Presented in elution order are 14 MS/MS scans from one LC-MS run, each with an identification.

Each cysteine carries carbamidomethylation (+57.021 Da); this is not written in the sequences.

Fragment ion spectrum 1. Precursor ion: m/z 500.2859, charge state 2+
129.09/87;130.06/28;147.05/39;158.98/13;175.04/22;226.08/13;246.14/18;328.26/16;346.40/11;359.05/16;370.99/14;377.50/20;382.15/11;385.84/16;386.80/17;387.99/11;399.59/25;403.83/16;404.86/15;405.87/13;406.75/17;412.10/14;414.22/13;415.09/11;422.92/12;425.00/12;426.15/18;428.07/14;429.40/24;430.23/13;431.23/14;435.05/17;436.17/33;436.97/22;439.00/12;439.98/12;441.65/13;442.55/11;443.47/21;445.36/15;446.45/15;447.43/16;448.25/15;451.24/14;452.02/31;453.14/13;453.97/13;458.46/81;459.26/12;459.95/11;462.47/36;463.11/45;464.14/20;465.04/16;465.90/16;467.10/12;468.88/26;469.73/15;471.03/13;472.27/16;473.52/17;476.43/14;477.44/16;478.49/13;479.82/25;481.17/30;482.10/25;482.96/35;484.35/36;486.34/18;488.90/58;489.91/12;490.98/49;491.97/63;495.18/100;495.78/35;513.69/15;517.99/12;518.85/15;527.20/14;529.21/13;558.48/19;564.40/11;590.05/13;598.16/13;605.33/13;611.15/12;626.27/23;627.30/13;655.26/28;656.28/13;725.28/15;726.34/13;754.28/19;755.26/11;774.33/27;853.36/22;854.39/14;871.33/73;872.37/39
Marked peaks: y1 +K at 147.05 | y2 +V at 246.14 | y6 at 774.33 | y7 +P at 871.33 | y7^2 at 436.17 | b2 +KP at 226.08 | b5 +YEH at 655.26 | b6 +V at 754.28 | b7 +V at 853.36 | y1-H2O at 129.09 | precursor-H2O^2 at 490.98 | b5 iso1 at 656.28 | b6 iso1 at 755.26 | y7 iso1 at 872.37
Putative peptide: KPYEHVVK (98%)

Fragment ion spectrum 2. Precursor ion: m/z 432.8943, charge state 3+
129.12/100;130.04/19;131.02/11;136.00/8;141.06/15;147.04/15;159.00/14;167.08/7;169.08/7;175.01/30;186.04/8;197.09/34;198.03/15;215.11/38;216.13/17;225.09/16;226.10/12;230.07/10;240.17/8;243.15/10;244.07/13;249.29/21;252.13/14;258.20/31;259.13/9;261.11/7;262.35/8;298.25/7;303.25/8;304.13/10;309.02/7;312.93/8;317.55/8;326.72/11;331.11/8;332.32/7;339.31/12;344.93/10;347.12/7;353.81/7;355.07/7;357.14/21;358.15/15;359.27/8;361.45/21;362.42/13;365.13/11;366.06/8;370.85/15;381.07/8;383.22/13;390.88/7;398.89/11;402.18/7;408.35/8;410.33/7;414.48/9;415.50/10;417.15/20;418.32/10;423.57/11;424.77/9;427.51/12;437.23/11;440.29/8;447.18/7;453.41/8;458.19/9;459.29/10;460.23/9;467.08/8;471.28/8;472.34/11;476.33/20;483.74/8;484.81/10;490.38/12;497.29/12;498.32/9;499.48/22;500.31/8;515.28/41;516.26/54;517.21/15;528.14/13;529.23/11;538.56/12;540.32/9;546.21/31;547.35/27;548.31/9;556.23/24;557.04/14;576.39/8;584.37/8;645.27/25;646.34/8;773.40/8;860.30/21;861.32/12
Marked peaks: y1 +R at 175.01 | y2 +E at 304.13 | y3 +L at 417.15 | y4 +E at 546.21 | y5 +V at 645.27 | y6 +Q at 773.40 | y7 +S at 860.30 | y8^2 +H at 499.48 | y10^2 +GG at 556.23 | b2 +GK at 186.04 | b3 +G at 243.15 | b5 +GH at 437.23 | b7^2 +SQ at 326.72 | b10^2 +VEL at 497.29 | b2-NH3 at 169.08 | b3-H2O at 225.09 | a3 at 215.11 | y5 iso1 at 646.34 | y7 iso1 at 861.32
Putative peptide: GKGGHSQVELER (99%)

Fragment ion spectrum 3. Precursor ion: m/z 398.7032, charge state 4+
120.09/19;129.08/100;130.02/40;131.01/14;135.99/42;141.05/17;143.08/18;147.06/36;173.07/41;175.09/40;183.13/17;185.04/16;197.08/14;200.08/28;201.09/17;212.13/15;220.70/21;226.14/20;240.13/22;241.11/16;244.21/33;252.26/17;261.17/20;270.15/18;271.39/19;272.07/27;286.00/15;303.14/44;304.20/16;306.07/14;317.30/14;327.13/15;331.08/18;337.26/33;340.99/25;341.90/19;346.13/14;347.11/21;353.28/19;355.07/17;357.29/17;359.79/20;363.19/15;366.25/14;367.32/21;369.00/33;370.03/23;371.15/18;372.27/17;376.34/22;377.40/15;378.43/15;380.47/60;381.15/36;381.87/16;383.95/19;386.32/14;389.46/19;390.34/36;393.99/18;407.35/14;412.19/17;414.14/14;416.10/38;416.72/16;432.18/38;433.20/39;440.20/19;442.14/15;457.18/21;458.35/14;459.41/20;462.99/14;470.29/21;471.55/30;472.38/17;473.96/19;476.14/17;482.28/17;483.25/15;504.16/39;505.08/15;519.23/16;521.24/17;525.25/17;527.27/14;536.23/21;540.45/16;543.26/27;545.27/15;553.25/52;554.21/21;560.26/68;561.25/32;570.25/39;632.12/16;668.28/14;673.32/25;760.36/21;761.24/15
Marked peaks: y1 +R at 175.09 | y2 +K at 303.14 | y3 +E at 432.18 | y4 +Q at 560.26 | y5 +L at 673.32 | y5^2 at 337.26 | y6 +S at 760.36 | b3 +M[Oxidation]RE at 433.20 | b4 +A at 504.16 | y4-NH3 at 543.26 | b6^2 or y6^2 at 381.15 | y7^2 or b3-NH3 at 416.10 | b4 iso1 at 505.08 | y4 iso1 at 561.25
Putative peptide: M[Oxidation]REAQEASLQEKR (99%)

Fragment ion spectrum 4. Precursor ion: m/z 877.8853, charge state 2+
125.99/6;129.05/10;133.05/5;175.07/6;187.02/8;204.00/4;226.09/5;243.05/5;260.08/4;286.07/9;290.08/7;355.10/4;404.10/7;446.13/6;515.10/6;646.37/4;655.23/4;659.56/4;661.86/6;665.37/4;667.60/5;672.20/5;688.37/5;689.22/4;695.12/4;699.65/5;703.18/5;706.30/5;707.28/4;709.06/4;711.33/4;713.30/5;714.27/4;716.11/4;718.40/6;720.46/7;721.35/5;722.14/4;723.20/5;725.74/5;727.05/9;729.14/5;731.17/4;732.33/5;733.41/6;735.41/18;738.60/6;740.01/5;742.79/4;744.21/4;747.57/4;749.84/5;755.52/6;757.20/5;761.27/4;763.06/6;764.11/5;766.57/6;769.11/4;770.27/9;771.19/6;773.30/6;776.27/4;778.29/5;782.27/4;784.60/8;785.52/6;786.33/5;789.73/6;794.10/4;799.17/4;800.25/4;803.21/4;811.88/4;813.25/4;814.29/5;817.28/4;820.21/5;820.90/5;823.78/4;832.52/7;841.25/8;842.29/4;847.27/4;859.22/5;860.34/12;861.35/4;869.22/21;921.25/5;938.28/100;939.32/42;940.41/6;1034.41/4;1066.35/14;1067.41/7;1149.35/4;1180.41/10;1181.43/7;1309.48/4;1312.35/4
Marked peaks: y1 +R at 175.07 | y5 at 713.30 | y6 +G at 770.27 | y7 +A at 841.25 | y8 +P at 938.28 | y9 +K at 1066.35 | y10 +N at 1180.41 | y11 +E at 1309.48 | y12^2 +C at 735.41 | b2 +DA at 187.02 | b3 +V at 286.07 | b6 +CEN at 689.22 | b7 +K at 817.28 | b6-NH3 at 672.20 | b7-H2O at 799.17 | b7-NH3 at 800.25 | y6 iso1 at 771.19 | y7 iso1 at 842.29 | y8 iso1 at 939.32 | y9 iso1 at 1067.41 | y10 iso1 at 1181.43
Putative peptide: DAVCENKPAGSYQCR (99%)

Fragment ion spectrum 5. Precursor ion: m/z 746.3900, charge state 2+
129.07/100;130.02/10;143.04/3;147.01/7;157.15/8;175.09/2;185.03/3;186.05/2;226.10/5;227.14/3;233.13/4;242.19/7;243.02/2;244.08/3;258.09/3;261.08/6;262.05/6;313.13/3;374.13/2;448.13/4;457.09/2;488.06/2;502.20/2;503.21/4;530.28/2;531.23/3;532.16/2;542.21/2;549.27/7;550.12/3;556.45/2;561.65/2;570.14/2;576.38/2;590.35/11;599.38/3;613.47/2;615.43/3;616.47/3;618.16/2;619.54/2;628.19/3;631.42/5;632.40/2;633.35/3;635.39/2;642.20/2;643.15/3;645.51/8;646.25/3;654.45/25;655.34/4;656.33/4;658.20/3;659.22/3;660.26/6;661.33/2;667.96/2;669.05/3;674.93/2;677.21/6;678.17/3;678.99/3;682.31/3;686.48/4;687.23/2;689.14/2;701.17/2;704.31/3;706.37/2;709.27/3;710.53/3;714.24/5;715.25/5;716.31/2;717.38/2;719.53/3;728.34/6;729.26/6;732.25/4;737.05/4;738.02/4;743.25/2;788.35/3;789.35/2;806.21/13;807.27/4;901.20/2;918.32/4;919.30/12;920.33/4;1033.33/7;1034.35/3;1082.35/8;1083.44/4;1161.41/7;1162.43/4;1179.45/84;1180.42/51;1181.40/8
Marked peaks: y1 +K at 147.01 | y2 +D at 262.05 | y4 +GE at 448.13 | y5 +T at 549.27 | y6 +Q at 677.21 | y7 +E at 806.21 | y8 +I at 919.30 | y9 +Y at 1082.35 | y10 +P at 1179.45 | y10^2 at 590.35 | y11^2 +K at 654.45 | b2 +AL at 185.03 | b3 +K at 313.13 | y1-H2O at 129.07 | y2-H2O at 244.08 | y6-H2O at 659.22 | y10-H2O at 1161.41 | y11-H2O^2 at 645.51 | a2 at 157.15 | y5 iso1 at 550.12 | y6 iso1 at 678.17 | y7 iso1 at 807.27 | y8 iso1 at 920.33 | y10 iso1 at 1180.42
Putative peptide: ALKPYIEQTGEDK (99%)

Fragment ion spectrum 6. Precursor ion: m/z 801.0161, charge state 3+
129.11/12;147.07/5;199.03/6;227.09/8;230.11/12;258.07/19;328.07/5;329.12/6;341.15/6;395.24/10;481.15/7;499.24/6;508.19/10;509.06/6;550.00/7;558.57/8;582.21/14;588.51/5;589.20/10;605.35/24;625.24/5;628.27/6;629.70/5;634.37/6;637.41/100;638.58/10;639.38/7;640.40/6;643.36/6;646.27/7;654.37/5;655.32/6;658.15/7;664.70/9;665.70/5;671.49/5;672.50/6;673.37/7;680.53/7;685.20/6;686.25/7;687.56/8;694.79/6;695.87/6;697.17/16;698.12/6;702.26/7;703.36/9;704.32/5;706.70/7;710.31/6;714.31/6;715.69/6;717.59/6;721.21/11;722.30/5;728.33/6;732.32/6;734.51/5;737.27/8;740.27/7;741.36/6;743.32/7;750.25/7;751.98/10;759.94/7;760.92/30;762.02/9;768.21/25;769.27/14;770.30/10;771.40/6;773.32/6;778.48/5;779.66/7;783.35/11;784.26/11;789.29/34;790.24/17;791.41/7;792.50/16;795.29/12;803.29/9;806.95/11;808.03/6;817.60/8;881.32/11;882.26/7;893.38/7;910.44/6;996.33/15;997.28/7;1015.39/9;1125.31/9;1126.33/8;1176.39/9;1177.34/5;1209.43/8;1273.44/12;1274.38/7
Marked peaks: y1 +K at 147.07 | y4 +SSC at 481.15 | y5 +T at 582.21 | y6 +D at 697.17 | y7 +A at 768.21 | y8 +L at 881.32 | y9 +D at 996.33 | y10 +E at 1125.31 | y11^2 +C at 643.36 | y14^2 +PET at 806.95 | b6 at 789.29 | b6^2 at 395.24 | b8 +PE at 1015.39 | b8^2 at 508.19 | b11^2 +TCE at 703.36 | b12^2 +D at 760.92 | b13^2 +L at 817.60 | b15^2 +AD at 910.44 | y7-H2O at 750.25 | b12-H2O^2 at 751.98 | a1 or y1-H2O at 129.11 | precursor-H2O^3 at 795.29 | y6 iso1 at 698.12 | y7 iso1 at 769.27 | b6 iso1 at 790.24 | y8 iso1 at 882.26 | y9 iso1 at 997.28 | y10 iso1 at 1126.33
Putative peptide: RPEKYDPETCEDLADTSSCK (99%)

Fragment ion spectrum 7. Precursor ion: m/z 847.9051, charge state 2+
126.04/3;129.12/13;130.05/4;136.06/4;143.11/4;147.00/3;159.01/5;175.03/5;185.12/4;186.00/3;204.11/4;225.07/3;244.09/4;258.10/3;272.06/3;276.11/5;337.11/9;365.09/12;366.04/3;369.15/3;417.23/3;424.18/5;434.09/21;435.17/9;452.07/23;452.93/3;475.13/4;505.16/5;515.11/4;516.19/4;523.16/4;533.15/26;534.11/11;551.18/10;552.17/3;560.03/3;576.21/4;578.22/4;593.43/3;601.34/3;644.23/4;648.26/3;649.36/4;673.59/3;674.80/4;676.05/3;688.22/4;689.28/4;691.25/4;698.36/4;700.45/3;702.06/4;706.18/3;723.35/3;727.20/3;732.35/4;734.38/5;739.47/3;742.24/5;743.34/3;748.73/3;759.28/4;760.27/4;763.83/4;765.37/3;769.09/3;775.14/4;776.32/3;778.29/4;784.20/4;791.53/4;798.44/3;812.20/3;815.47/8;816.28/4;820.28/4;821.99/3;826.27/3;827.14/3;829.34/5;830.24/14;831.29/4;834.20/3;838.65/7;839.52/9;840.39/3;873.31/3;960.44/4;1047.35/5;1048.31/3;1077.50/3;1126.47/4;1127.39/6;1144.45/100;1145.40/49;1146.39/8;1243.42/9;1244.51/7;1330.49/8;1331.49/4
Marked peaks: y1 +R at 175.03 | y3 +WN at 475.13 | y6 +GGV at 688.22 | y7 +A at 759.28 | y8 +N at 873.31 | y9 +S at 960.44 | y11 +PS at 1144.45 | y12 +V at 1243.42 | y13 +S at 1330.49 | b3 +[Acetyl]-ANH at 365.09 | b4 +S at 452.07 | b5 +V at 551.18 | b6 +P at 648.26 | y2-NH3 at 272.06 | y7-NH3 at 742.24 | y11-H2O at 1126.47 | y11-NH3 at 1127.39 | b4-H2O at 434.09 | b5-H2O at 533.15 | a3 at 337.11 | a4 at 424.18 | a5 at 523.16 | precursor-NH3^2 at 839.52 | Imm-W at 159.01 | b3 iso1 at 366.04 | b4 iso1 at 452.93 | b5 iso1 at 552.17 | y11 iso1 at 1145.40 | y12 iso1 at 1244.51 | y13 iso1 at 1331.49
Putative peptide: [Acetyl]-ANHSVPSSNAGGVWNR (99%)

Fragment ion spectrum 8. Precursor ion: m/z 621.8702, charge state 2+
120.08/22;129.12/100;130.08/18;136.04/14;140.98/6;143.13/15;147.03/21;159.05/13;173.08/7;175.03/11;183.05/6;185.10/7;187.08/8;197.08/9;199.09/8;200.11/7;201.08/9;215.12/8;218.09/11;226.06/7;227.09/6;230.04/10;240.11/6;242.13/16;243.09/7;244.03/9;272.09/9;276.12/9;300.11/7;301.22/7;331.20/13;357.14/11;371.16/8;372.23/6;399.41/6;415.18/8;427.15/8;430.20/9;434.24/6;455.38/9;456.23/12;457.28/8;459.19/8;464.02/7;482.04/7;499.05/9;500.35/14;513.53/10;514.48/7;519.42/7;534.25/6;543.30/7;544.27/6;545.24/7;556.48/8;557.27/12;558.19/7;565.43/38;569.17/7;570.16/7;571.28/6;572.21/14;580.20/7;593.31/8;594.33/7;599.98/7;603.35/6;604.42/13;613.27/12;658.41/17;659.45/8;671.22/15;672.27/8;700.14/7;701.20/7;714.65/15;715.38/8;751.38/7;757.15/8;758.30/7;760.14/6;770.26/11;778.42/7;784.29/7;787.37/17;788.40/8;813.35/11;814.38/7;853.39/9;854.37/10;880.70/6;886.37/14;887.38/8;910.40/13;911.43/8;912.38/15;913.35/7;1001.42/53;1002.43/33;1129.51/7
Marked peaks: y1 +K at 147.03 | y2 +A at 218.09 | y3 +I at 331.20 | y4 +V at 430.20 | y5 +I at 543.30 | y5^2 at 272.09 | y6 +D at 658.41 | y7 +E at 787.37 | y8 +V at 886.37 | y9 +D at 1001.42 | y10 +K at 1129.51 | y10^2 at 565.43 | b2 +LK at 242.13 | b3 +D at 357.14 | b4 +V at 456.23 | b7 +EDI at 813.35 | b8 +V at 912.38 | y1-H2O at 129.12 | y2-NH3 at 201.08 | a5 at 557.27 | y6 iso1 at 659.45 | y7 iso1 at 788.40 | b7 iso1 at 814.38 | y8 iso1 at 887.38 | b8 iso1 at 913.35 | y9 iso1 at 1002.43
Putative peptide: LKDVEDIVIAK (99%)

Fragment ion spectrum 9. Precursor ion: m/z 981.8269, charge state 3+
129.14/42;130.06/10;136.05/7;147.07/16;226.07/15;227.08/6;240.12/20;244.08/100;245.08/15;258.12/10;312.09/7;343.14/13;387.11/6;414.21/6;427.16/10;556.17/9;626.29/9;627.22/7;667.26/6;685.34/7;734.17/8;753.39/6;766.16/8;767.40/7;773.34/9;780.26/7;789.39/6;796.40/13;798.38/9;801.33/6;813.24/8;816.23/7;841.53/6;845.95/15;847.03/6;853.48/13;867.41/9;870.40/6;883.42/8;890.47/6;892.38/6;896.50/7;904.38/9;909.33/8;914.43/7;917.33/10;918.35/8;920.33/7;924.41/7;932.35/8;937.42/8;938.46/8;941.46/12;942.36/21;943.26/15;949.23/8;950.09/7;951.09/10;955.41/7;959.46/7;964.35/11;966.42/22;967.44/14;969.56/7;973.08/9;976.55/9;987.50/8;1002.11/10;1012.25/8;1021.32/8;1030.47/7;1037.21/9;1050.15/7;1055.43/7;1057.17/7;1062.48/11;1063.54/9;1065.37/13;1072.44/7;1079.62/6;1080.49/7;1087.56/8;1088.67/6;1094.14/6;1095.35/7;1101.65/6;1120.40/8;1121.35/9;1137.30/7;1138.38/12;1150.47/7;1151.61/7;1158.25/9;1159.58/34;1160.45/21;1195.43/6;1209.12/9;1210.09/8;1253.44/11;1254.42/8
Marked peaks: y1 +K at 147.07 | y2 +P at 244.08 | y3 +V at 343.14 | y4 +A at 414.21 | y6 +VL at 626.29 | y8 +YD at 904.38 | y10 +GT at 1062.48 | y16^2 at 845.95 | b3 +GSL at 258.12 | b4 +E at 387.11 | b8 at 685.34 | b9 +K at 813.24 | b10 +E at 942.36 | b12 +PV at 1138.38 | b13 +D at 1253.44 | b16^2 +VKD at 798.38 | b19^2 +NGD at 941.46 | b23^2 at 1159.58 | b24^2 +V at 1209.12 | y1-H2O at 129.14 | y2-H2O at 226.07 | y9-H2O at 987.50 | b3-H2O at 240.12 | b8-H2O at 667.26 | b10-H2O at 924.41 | y15^2 or b9-NH3 at 796.40 | Imm-Y at 136.05 | b10 iso1 at 943.26 | y10 iso1 at 1063.54 | b13 iso1 at 1254.42
Putative peptide: GSLEGPSGKEPVDVKDNGDGTYDVLAVPK (99%)

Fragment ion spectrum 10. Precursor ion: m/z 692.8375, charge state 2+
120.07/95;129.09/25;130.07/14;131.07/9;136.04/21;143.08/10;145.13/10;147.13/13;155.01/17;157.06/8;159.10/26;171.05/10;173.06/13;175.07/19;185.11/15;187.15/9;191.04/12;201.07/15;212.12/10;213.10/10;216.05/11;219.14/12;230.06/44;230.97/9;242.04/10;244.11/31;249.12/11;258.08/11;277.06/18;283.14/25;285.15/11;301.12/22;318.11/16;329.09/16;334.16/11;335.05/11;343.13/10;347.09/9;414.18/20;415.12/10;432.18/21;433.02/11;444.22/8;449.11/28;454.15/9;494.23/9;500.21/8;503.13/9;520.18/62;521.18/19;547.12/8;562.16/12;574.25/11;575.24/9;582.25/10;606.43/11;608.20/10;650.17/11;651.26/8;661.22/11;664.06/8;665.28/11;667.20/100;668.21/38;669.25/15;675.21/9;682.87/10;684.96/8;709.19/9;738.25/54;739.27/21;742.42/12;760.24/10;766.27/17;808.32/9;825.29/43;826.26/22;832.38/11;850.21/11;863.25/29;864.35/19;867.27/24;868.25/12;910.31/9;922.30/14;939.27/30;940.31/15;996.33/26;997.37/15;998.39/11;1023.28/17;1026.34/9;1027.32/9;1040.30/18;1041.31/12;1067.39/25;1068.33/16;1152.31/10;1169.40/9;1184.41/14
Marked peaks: y1 +K at 147.13 | y5 at 665.28 | y9 at 1067.39 | b2 +LG at 171.05 | b3 +F at 318.11 | y2-H2O at 242.04 | a2 at 143.08 | y4-H2O or b5-H2O at 500.21 | y7 or b8 at 867.27 | y8 or b9 at 996.33 | Imm-F at 120.07 | y9 iso1 at 1068.33
Putative peptide: LGFAESDFEEIK (90%)

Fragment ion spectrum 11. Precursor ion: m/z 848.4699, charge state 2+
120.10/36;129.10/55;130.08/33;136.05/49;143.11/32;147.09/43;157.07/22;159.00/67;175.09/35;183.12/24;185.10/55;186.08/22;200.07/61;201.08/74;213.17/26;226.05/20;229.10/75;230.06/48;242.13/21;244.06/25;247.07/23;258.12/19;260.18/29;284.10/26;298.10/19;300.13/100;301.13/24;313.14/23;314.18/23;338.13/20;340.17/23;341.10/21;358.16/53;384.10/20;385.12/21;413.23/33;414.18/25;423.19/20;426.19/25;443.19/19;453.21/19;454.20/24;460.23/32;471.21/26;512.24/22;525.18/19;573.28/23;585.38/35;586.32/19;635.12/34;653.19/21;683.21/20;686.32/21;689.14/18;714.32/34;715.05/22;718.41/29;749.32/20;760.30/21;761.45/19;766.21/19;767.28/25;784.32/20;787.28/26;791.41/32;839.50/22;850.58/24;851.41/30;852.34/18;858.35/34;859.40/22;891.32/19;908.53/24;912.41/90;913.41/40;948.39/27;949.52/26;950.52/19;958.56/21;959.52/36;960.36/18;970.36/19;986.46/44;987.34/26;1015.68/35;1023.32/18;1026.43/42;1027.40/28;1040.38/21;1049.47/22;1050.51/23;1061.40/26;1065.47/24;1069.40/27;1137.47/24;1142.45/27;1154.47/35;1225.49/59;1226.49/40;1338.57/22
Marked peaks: y1 +K at 147.09 | y2 +L at 260.18 | y4 +AE at 460.23 | y5 +L at 573.28 | y6 +L at 686.32 | y8 +PE at 912.41 | y9 +N at 1026.43 | y10 +Q at 1154.47 | y11 +A at 1225.49 | y12 +I at 1338.57 | b2 +SA at 159.00 | b4 +AQ at 358.16 | b5 +I at 471.21 | b8 +AQN at 784.32 | y1-H2O at 129.10 | y2-H2O at 242.13 | b4-H2O at 340.17 | b5-H2O at 453.21 | b5-NH3 at 454.20 | b6-NH3 at 525.18 | b7-NH3 at 653.19 | b8-H2O at 766.21 | b8-NH3 at 767.28 | a5 or y4-NH3 at 443.19 | precursor-H2O^2 at 839.50 | y8 iso1 at 913.41 | y9 iso1 at 1027.40 | y11 iso1 at 1226.49
Putative peptide: SAAQIAQNPELLAELK (99%)

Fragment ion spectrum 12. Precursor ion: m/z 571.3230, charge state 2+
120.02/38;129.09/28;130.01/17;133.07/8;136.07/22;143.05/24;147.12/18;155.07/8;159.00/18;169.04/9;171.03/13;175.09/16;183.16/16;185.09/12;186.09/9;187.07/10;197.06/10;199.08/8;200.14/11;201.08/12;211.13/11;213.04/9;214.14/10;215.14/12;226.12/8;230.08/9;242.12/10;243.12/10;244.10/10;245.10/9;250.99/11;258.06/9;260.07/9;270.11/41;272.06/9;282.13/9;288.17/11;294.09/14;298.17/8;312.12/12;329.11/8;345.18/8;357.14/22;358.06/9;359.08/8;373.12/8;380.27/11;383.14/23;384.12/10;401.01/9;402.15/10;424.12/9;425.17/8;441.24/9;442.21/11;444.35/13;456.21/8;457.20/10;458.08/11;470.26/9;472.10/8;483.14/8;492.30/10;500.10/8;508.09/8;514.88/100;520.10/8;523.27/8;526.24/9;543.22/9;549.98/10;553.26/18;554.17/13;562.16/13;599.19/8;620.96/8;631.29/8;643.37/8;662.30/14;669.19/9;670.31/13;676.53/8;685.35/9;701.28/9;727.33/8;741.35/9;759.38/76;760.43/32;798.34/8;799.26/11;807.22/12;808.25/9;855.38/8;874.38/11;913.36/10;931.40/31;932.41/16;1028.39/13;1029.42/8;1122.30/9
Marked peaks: y1 +R at 175.09 | y2 +I at 288.17 | y4 +GV at 444.35 | y5^2 +A at 258.06 | y6 +F at 662.30 | y7 +P at 759.38 | y7^2 at 380.27 | y8 +D at 874.38 | y9 +G at 931.40 | y10 +P at 1028.39 | y10^2 at 514.88 | b2 +LP at 211.13 | b4 +GD at 383.14 | y2-H2O at 270.11 | a2 at 183.16 | precursor-H2O^2 at 562.16 | Imm-F at 120.02 | y7 iso1 at 760.43 | y9 iso1 at 932.41 | y10 iso1 at 1029.42
Putative peptide: LPGDPFAGVIR (99%)

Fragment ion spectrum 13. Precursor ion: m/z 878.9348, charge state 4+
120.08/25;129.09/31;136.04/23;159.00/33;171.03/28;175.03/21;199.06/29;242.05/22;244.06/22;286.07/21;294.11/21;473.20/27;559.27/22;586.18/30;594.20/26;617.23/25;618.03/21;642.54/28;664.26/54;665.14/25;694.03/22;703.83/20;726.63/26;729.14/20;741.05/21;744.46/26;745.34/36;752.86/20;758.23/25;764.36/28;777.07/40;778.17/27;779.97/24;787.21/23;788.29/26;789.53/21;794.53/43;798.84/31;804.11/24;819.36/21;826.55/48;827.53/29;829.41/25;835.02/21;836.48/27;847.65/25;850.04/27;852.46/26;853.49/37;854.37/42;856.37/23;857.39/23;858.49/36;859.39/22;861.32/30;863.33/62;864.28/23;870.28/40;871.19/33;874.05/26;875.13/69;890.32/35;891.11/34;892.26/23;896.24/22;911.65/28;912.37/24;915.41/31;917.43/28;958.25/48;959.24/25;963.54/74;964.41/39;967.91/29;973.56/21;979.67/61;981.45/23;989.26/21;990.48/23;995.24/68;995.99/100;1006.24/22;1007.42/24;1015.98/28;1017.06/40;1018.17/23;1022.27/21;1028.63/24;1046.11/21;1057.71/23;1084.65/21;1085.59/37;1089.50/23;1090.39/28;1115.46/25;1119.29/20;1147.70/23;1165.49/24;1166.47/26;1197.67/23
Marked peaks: y1 +R at 175.03 | y6 at 726.63 | y14^2 at 777.07 | y15^2 +V at 826.55 | y16^2 +K at 890.32 | y18^2 +PL at 995.99 | y18^3 at 664.26 | y20^2 +ST at 1089.50 | y22^2 +TD at 1197.67 | y22^3 at 798.84 | y26^3 at 979.67 | b2 +TP at 199.06 | b3 +S at 286.07 | b5-H2O at 559.27 | b6-H2O at 745.34 | b15-H2O^2 at 858.49 | a2 at 171.03 | Imm-F at 120.08 | Imm-Y at 136.04 | Imm-W at 159.00
Putative peptide: TPSYQWQDITDSTPLKVM[Oxidation]GDSATFTINRPAR (99%)

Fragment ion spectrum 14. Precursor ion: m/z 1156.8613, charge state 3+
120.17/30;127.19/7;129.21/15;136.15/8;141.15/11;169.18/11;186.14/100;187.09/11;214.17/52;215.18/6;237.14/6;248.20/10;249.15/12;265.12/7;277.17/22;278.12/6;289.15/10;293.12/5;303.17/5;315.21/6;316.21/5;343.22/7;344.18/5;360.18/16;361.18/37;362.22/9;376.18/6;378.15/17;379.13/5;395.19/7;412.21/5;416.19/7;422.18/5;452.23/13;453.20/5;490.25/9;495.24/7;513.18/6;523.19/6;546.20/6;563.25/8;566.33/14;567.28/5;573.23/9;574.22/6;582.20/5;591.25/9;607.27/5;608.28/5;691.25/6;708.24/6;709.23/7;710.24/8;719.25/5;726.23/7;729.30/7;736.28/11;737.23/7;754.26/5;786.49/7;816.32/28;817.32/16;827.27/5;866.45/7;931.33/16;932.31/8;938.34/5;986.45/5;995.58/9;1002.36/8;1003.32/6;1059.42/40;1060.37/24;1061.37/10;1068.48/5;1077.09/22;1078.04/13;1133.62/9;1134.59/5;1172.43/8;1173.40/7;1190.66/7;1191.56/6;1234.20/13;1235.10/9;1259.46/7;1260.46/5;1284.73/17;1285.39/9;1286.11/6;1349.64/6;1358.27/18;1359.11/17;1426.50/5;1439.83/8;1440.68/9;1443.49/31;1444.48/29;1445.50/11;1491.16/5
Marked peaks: y2 +TK at 248.20 | y3 +F at 395.19 | y4 +G at 452.23 | y5 +N at 566.33 | y6 +Y at 729.30 | y7 +S at 816.32 | y8 +D at 931.33 | y10 +GA at 1059.42 | y11 +I at 1172.43 | y12 +S at 1259.46 | y15^2 +KPS at 786.49 | y16^2 +C at 866.45 | y18^2 +EE at 995.58 | y19^2 +Y at 1077.09 | y20^2 +I at 1133.62 | y21^2 +N at 1190.66 | y23^2 +TS at 1284.73 | y24^2 +F at 1358.27 | y25^2 +Y at 1439.83 | b2 +NV at 214.17 | b3 +F at 361.18 | b4 +E at 490.25 | b5 +T at 591.25 | b6 +Y at 754.26 | y3-NH3 at 378.15 | y18-H2O^2 at 986.45 | b3-H2O at 343.22 | b5-H2O at 573.23 | b6-H2O at 736.28 | a2 at 186.14 | a5 at 563.25 | y9 or b8 at 1002.36 | y22^2 or b21^2 at 1234.20 | y14 or b25-H2O^2 at 1443.49 | Imm-F at 120.17 | Imm-Y at 136.15 | b3 iso1 at 362.22 | y3-NH3 iso1 at 379.13 | y4 iso1 at 453.20 | y5 iso1 at 567.28 | y7 iso1 at 817.32 | y8 iso1 at 932.31 | y10 iso1 at 1060.37 | y11 iso1 at 1173.40 | y12 iso1 at 1260.46
Putative peptide: NVFETYFTSNIYEECKPSSIGADSYNGFTK (99%)

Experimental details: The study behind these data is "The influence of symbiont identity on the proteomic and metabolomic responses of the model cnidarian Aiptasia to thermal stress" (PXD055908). Organism of origin: Exaiptasia diaphana. The sample: material: host tissue fraction (symbionts removed). The enzyme used for digestion was trypsin. For these measurements the instrument was Orbitrap Fusion Lumos and fragmentation was done by HCD. The fragment scans are low resolution (about ±0.5 m/z).